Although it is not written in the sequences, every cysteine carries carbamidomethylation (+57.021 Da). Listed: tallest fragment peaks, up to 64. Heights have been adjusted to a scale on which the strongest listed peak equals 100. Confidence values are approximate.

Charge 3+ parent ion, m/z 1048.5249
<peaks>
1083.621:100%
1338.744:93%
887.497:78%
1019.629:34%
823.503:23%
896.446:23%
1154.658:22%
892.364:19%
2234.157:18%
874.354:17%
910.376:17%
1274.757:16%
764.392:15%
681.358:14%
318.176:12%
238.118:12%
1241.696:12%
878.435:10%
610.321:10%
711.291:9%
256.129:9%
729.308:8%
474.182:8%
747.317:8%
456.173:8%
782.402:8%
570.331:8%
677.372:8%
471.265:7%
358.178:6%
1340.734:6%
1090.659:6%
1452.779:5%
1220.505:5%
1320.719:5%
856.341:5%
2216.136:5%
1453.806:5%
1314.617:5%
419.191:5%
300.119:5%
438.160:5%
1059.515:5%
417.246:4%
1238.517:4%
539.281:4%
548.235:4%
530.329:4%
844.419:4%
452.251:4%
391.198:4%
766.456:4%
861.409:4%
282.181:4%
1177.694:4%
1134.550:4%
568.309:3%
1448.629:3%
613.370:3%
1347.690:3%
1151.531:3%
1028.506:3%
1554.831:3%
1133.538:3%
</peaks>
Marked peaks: 238.118 [internal PSA-H2O] | 256.129 [internal PSA] | 282.181 [internal PLA] | 300.119 [b(3)-H2O] | 318.176 [y(3)] | 358.178 [internal PIM(+15.99)] | 417.246 [y(4)] | 419.191 [internal PSAY] | 452.251 [internal PSAPV] | 471.265 [internal PIM(+15.99)L] | 474.182 [b(5)-H2O] | 530.329 [y(5)] | 539.281 [internal PGSSPL] | 568.309 [internal PLAATN] | 570.331 [internal PIM(+15.99)LV] | 677.372 [y(6)] | 729.308 [b(8)-H2O] | 747.317 [b(8)] | 823.503 [y(8)-CH4SO] | 887.497 [y(8)] | 892.364 [b(9)-H2O] | 910.376 [b(9)] | 1019.629 [y(10)-CH4SO] | 1083.621 [y(10)] | 1090.659 [y(11)-CH4SO] | 1154.658 [y(11)] | 1177.694 [y(12)-CH4SO] | 1220.505 [b(13)-H2O] | 1238.517 [b(13)] | 1241.696 [y(12)] | 1320.719 [y(13)-H2O] | 1338.744 [y(13)] | 1452.779 [y(14)] | 2234.157 [y(23)]
Best hit: ESTSSPSAYPGSSPLAATNPSAPVPIM(+15.99)LVGNK [strong]
PTMs: oxidation on M27; Measured neutral mass: 3142.553 Da

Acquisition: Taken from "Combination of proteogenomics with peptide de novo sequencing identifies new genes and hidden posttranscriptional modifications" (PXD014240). Sample source (organism): Sordaria macrospora. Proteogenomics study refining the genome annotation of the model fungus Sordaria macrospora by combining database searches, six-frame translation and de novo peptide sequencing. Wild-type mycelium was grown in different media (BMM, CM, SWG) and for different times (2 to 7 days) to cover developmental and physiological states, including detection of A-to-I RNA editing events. Recorded for this sample: strain: R19027 (wild type); genotype: wild type; genome: PRJNA391581; material: mycelium; time: 7 days; medium: BMM liquid medium; method: trypsin digestion, pH 8. Digestion: trypsin.